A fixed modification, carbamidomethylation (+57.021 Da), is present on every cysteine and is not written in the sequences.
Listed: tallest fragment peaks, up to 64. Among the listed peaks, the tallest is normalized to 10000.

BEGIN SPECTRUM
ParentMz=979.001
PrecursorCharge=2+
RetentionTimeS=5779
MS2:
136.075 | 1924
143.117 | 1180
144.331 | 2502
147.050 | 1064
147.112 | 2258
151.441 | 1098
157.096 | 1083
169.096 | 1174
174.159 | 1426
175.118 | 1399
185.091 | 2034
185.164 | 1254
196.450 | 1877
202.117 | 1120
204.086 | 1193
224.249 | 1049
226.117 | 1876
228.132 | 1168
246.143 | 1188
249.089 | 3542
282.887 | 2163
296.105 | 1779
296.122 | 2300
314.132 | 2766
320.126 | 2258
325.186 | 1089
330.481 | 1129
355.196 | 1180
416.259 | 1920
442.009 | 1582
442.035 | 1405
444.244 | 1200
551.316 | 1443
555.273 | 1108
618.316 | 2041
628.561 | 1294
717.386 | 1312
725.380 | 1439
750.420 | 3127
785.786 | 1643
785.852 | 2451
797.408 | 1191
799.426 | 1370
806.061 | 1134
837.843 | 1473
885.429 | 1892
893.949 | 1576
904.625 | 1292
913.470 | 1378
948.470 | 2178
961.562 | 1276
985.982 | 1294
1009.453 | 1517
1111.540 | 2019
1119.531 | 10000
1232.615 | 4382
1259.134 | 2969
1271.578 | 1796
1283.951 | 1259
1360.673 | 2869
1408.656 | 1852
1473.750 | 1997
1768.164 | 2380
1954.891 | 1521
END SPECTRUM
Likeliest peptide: GLPSEIQLGNGSSVSDAVAR (confidence 99%)
Modified residues: none | Species: Sparus aurata | Observed mass: 1955.987 Da | Residues the ladder does not order: G1-L2, P3-S4, G9-N10, G11-S13, S15-D16, A17-A19
Identified fragments:
a2 143.117
y1 175.118
int PSE-H2O 296.122
int PSE 314.132
b4 355.196
y4 416.259
int PSEIQ 555.273
y6 618.316
y7 717.386
b7 725.380
y18-NH3++ 885.429
y18++ 893.949
y10 948.470
y12 1119.531
y13 1232.615
y14 1360.673
y15 1473.750

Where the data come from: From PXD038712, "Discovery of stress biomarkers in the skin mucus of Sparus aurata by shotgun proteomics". Organism of origin: Sparus aurata. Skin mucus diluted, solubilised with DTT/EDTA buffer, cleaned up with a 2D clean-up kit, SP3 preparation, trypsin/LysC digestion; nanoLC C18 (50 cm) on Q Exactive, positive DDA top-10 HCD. Experimental condition: material: skin mucus; treatment: hypoxia. The enzyme used for digestion was trypsin. Source instrument: Q Exactive.